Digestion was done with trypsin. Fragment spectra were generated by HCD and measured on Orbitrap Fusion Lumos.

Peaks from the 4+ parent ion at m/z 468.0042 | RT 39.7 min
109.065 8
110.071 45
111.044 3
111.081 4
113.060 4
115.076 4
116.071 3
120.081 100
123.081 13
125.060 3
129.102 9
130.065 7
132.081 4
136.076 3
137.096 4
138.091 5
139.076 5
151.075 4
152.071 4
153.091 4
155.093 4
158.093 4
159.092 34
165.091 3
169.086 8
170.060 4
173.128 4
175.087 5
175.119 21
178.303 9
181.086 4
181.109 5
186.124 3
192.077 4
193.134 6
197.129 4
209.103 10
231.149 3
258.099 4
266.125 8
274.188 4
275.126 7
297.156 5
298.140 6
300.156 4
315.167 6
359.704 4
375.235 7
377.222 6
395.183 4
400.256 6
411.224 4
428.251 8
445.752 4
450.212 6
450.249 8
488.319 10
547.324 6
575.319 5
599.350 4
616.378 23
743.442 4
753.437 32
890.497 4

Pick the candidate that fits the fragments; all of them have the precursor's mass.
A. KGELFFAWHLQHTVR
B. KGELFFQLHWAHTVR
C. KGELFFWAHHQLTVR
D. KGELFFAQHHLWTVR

The answer is C, KGELFFWAHHQLTVR. b and y ions that find a matching peak: 11 for A, 7 for B, 13 for C and 7 for D.

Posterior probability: 0.99
Fragment assignments: y1 = 175.119, y2 = 274.188, y3 = 375.235, y4 = 488.319, y5 = 616.378, y6 = 753.437, y6^2 = 377.222, y7 = 890.497, y7^2 = 445.752, b2 = 186.124, b3 = 315.167, b4 = 428.251, b5 = 575.319, y1-NH3 = 158.093, y5-NH3 = 599.350, b3-H2O = 297.156, b3-NH3 = 298.140, b4-NH3 = 411.224, a4 = 400.256, a5 = 547.324, internal AH-CO = 181.109, internal AH = 209.103, internal HQ = 266.125, internal HH = 275.126, internal GEL = 300.156, internal WAH = 395.183, immonium H = 110.071, immonium F = 120.081, immonium W = 159.092